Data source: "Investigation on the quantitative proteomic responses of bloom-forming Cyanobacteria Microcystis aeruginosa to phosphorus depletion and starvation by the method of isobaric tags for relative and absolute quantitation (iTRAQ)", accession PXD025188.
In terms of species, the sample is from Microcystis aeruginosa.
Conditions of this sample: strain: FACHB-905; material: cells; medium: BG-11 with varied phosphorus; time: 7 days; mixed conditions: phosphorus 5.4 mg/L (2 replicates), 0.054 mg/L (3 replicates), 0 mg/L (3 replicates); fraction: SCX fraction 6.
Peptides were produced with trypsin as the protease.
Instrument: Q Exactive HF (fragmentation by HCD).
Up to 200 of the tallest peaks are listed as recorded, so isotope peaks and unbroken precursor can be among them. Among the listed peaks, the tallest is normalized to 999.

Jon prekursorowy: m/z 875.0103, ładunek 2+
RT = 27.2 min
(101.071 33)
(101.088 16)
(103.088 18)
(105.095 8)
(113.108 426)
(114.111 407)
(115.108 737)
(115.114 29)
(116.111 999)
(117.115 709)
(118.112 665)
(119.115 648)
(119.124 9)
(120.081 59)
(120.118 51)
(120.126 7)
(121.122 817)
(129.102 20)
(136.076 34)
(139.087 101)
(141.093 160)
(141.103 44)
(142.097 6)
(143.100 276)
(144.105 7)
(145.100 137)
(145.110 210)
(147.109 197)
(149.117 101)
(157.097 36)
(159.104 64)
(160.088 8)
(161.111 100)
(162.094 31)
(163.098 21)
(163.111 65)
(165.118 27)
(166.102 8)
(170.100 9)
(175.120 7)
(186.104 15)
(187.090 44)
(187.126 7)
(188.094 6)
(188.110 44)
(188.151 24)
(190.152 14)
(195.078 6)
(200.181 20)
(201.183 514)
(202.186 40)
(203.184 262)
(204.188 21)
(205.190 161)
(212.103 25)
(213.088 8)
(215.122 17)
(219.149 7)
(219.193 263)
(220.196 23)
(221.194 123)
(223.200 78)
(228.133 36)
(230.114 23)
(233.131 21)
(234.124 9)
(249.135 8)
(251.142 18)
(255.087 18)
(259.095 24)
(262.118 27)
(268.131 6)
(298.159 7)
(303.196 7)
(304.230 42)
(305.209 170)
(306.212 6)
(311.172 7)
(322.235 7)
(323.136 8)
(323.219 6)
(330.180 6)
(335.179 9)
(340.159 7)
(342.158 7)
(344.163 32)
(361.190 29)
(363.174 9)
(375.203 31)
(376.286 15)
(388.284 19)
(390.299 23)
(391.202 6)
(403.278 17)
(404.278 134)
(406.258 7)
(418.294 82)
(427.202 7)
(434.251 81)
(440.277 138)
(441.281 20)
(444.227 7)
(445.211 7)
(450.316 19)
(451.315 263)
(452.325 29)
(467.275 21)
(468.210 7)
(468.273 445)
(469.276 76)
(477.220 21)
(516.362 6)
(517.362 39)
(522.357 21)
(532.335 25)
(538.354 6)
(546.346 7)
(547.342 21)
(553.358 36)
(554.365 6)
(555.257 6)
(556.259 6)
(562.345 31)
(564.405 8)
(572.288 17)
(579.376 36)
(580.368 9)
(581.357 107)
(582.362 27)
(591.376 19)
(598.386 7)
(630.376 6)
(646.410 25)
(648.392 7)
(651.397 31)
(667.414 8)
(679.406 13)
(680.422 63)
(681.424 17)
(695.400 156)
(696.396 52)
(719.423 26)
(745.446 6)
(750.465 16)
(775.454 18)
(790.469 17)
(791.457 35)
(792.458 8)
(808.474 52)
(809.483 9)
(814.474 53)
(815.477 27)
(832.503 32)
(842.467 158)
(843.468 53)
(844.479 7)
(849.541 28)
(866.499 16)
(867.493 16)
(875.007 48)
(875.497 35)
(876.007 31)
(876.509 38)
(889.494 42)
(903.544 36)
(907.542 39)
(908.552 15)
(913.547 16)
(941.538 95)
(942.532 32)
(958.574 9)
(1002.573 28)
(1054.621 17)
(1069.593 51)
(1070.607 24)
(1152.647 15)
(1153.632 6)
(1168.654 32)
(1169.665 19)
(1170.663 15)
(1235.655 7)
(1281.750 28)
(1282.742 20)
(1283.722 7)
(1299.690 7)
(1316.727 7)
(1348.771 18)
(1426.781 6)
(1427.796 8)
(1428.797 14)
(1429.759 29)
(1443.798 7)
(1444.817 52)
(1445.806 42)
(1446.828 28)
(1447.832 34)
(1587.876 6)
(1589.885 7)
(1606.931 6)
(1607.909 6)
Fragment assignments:
451.32 y1+
579.38 y2+
680.42 y3+
808.47 y4+
907.54 y5+
1054.62 y6+
1168.65 y7+
1281.75 y8+
468.27 b1+
581.36 b2+
695.40 b3+
842.47 b4+
941.54 b5+
1069.59 b6+
562.35 y2-NH3+
790.47 y4-H2O+
791.46 y4-NH3+
1152.65 b7-H2O+
1153.63 b7-NH3+
440.28 a1+
553.36 a2+
667.41 a3+
814.47 a4+
866.50 precursor-NH3++
875.01 precursor++
375.20 int. INF
101.07 Imm-Q
136.08 Imm-Y
305.21 intact tag
113.11 reporter
114.11 reporter
115.11 reporter
115.11 reporter
116.11 reporter
117.12 reporter
118.11 reporter
119.12 reporter
120.12 reporter
121.12 reporter
306.21 intact tag isotope
441.28 a1+ isotope
469.28 b1+ isotope
554.37 a2+ isotope
582.36 b2+ isotope
681.42 y3+ isotope
792.46 y4-NH3+ isotope
809.48 y4+ isotope
815.48 a4+ isotope
843.47 b4+ isotope
908.55 y5+ isotope
1169.67 y7+ isotope
1170.66 y7+ 2nd isotope
Candidates:
1. (+304.21)-YINFVQTQK(+304.21) 0.99
Modifications: an iTRAQ 8-plex tag on the N-terminus and an iTRAQ 8-plex tag on K9 | Calculated monoisotopic mass: 1748.0082 Da | Precursor mass error: -1.2 ppm | Backbone bonds with an ion: 8 of 8 | Species: Microcystis aeruginosa | Observed mass: 1748.006 Da